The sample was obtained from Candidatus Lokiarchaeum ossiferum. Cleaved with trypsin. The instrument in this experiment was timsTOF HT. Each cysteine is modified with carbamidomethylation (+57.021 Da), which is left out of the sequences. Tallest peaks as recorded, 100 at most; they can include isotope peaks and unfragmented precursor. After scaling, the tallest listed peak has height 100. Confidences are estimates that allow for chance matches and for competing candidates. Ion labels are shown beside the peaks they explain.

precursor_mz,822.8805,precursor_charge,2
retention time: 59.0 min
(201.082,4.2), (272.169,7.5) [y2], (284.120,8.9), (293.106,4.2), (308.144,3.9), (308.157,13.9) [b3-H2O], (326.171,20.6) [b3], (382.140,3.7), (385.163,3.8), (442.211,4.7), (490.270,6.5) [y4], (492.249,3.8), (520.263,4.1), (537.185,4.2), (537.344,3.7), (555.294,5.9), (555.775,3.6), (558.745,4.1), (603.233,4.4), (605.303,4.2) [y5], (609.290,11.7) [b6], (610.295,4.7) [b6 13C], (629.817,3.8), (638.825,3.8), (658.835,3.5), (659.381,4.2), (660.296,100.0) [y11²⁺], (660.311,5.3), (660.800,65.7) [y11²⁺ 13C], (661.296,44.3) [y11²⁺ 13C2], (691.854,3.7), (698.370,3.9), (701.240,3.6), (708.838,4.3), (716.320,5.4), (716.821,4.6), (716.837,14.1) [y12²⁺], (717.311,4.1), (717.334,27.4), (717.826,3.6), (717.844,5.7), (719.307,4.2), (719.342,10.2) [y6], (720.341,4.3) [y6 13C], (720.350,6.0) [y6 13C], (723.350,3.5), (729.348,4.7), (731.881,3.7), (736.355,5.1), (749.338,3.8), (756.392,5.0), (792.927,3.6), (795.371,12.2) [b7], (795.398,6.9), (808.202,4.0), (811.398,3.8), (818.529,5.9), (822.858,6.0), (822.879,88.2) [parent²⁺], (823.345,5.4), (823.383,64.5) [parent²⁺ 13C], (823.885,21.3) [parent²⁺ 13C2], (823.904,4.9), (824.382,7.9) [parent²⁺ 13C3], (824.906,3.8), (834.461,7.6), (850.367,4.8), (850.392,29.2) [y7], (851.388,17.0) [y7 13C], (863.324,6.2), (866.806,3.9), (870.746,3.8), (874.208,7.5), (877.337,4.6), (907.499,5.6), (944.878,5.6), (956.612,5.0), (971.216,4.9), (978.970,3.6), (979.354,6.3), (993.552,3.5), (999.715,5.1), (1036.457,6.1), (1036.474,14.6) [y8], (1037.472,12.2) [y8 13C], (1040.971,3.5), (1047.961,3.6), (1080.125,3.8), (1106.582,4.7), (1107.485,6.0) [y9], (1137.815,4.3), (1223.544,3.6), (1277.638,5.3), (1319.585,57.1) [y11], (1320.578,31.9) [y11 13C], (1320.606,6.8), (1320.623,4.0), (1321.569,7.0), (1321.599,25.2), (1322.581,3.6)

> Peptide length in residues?
Residues: 14.

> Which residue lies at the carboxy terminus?
Residue: arginine (R).

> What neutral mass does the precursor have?
1643.746 Da [(m/z − 1.00728) × 2].

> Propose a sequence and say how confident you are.
DPLPDAWMNDFAPR, probability 99%